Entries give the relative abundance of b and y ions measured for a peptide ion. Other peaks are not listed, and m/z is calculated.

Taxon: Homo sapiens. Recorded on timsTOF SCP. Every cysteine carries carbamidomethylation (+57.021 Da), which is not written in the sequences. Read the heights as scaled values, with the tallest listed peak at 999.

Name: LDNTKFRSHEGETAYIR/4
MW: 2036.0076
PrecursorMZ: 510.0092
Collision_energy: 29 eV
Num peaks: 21
226.14 300 y3²⁺
288.20 493 y2
312.18 296 y5²⁺
444.21 417 b4
451.27 999 y3
469.73 408 y8²⁺
522.30 193 y4
538.26 291 y9²⁺
550.29 430 b9²⁺
623.35 103 y5
643.32 211 b11²⁺
707.84 699 b12²⁺
733.36 318 y12²⁺
752.39 157 y6
758.36 193 b13²⁺
793.88 260 b14²⁺
797.41 578 y13²⁺
809.42 372 y7
847.93 264 y14²⁺
904.96 161 y15²⁺
938.46 130 y8

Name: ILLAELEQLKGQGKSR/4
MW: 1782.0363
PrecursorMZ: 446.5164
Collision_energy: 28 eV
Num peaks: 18
227.18 320 b2
262.15 295 y2
380.72 959 y7²⁺
390.25 93 y3
437.27 438 y8²⁺
447.27 586 y4
501.30 580 y9²⁺
565.82 556 y10²⁺
575.33 359 y5
622.36 497 y11²⁺
632.35 822 y6
686.88 551 y12²⁺
722.40 359 y13²⁺
760.44 999 y7
761.45 350 b14²⁺
873.53 226 y8
1001.59 128 y9
1130.63 49 y10

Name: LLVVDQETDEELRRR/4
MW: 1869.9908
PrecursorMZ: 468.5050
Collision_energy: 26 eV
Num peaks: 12
227.18 317 b2
326.24 569 b3
365.23 699 y5²⁺
425.31 520 b4
429.75 926 y6²⁺
487.32 366 y3
537.79 999 y8²⁺
540.34 73 b5
602.31 585 y9²⁺
666.34 601 y10²⁺
723.85 577 y11²⁺
773.38 357 y12²⁺

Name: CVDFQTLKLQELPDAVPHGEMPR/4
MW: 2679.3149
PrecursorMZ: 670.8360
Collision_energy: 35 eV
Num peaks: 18
260.11 586 b2
272.17 597 y2
363.67 793 y6²⁺
375.13 619 b3
403.21 402 y3
412.20 999 y7²⁺
497.25 489 y9²⁺
522.20 793 b4
553.29 380 b9²⁺
589.28 652 y5
603.29 228 y11²⁺
617.32 782 b10²⁺
659.83 956 y12²⁺
726.34 337 y6
823.39 847 y7
993.49 478 y9
1108.52 271 y10
1205.57 456 y11

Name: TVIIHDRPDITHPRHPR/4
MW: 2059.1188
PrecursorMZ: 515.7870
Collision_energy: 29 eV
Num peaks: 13
201.12 247 b2
272.17 783 y2
314.21 649 b3
331.70 834 y5²⁺
409.23 494 y3
450.75 937 y7²⁺
466.77 227 b8²⁺
507.29 598 y8²⁺
613.33 433 y10²⁺
662.38 278 y5
691.38 258 y11²⁺
799.44 999 y6
817.42 484 y13²⁺

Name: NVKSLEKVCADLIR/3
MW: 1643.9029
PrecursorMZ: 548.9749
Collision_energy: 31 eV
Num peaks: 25
288.20 236 y2
342.21 236 b3
374.19 251 y6²⁺
401.29 638 y3
423.73 262 y7²⁺
429.25 214 b4
449.77 136 b8²⁺
487.78 321 y8²⁺
516.31 136 y4
542.33 37 b5
552.30 232 y9²⁺
587.35 737 y5
608.84 33 y10²⁺
622.82 597 b11²⁺
652.36 545 y11²⁺
671.37 144 b6
679.36 41 b12²⁺
716.40 874 y12²⁺
747.38 999 y6
765.94 262 y13²⁺
799.47 221 b7
846.45 402 y7
974.55 225 y8
1103.59 33 y9
1216.67 170 y10

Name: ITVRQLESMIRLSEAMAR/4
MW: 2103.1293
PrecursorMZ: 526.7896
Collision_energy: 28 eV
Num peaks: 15
377.20 663 y3
448.23 467 y4
523.79 495 y9²⁺
577.28 672 y5
589.31 383 y10²⁺
598.37 233 b5
632.83 868 y11²⁺
664.31 523 y6
664.38 999 b11²⁺
697.35 205 y12²⁺
753.89 765 y13²⁺
777.39 401 y7
817.92 579 y14²⁺
927.53 373 b8
945.51 476 y16²⁺

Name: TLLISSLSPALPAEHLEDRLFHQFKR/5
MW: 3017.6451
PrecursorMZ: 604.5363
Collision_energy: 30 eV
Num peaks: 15
328.22 449 b3
441.31 640 b4
528.34 752 b5
578.34 662 y4
615.37 651 b6
688.37 629 y10²⁺
715.40 483 y5
744.91 292 y11²⁺
813.44 662 y12²⁺
822.47 112 b16²⁺
877.96 326 y13²⁺
912.54 505 b9
913.48 999 y14²⁺
962.00 696 y15²⁺
1146.11 842 y19²⁺

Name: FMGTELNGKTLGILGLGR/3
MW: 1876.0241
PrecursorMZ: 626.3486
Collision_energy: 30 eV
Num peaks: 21
279.12 568 b2
336.14 102 b3
402.25 988 y4
489.74 590 b9²⁺
514.33 954 y10²⁺
515.33 329 y5
540.26 999 b10²⁺
542.85 624 y11²⁺
566.23 579 b5
599.87 522 y12²⁺
628.41 340 y6
656.41 976 y13²⁺
681.86 954 b13²⁺
685.44 568 y7
720.93 272 y14²⁺
771.45 545 y15²⁺
798.52 114 y8
799.96 874 y16²⁺
899.57 250 y9
1084.68 340 y11
1198.73 568 y12

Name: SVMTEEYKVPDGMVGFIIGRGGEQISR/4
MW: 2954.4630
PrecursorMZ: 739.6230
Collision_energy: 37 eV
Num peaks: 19
318.15 615 b3
419.20 812 b4
480.25 779 y9²⁺
484.72 549 b8²⁺
503.29 648 y4
593.34 670 y11²⁺
640.30 230 b11²⁺
666.87 900 y12²⁺
677.28 340 b6
689.36 110 y6
695.38 944 y13²⁺
744.92 439 y14²⁺
746.38 549 y7
810.44 648 y15²⁺
838.95 527 y16²⁺
896.46 736 y17²⁺
942.45 99 b17²⁺
944.99 867 y18²⁺
994.52 999 y19²⁺

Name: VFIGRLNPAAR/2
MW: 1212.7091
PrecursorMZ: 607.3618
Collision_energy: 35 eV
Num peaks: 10
247.14 578 b2
360.23 530 b3
414.25 566 y4
528.29 999 y5
573.35 602 b5
641.37 397 y6
686.43 722 b6
800.48 385 b7
854.50 108 y8
897.53 566 b8

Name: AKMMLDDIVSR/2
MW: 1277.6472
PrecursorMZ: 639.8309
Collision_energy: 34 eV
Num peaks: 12
200.14 694 b2
262.15 705 y2
331.18 517 b3
361.22 999 y3
462.22 576 b4
474.30 870 y4
575.30 482 b5
589.33 952 y5
704.36 611 y6
817.44 611 y7
948.48 799 y8
1079.52 106 y9